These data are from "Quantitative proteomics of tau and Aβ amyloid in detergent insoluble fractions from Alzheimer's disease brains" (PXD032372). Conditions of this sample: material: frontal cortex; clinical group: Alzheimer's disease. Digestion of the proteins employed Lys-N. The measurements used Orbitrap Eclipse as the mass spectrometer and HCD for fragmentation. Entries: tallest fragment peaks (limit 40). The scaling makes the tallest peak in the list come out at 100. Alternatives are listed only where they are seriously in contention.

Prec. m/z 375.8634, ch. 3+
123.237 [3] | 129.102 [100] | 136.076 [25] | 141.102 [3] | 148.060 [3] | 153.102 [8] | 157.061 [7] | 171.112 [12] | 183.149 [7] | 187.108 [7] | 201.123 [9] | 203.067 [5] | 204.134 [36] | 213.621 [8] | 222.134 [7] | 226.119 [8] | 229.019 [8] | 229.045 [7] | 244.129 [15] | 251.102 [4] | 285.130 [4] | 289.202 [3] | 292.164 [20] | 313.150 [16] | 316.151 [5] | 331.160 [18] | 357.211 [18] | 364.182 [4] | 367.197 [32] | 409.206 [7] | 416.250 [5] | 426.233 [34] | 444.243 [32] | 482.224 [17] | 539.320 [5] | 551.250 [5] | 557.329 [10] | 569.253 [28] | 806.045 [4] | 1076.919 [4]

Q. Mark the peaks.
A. {"204.134": "y2 +KG", "367.197": "y3 +Y", "482.224": "y4 +D", "569.253": "y5 +S", "285.130": "y5++", "244.129": "b2 +KD", "357.211": "b3 +I", "444.243": "b4 +S", "557.329": "b5 +L", "187.108": "y2-NH3", "551.250": "y5-H2O", "226.119": "b2-H2O", "426.233": "b4-H2O", "213.621": "b4-H2O++", "539.320": "b5-H2O", "416.250": "a4", "201.123": "internal IS", "203.067": "internal SD", "292.164": "internal YK", "316.151": "internal DIS", "136.076": "Imm-Y"}

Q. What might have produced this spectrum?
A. KDISLSDYKG
Confidence: almost certain, 99%
Also possible: n/a

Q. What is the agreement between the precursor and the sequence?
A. The calculated m/z comes out at 375.8644, for an error of -2.6 ppm.

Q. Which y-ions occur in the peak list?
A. y2, y3, y4 and y5.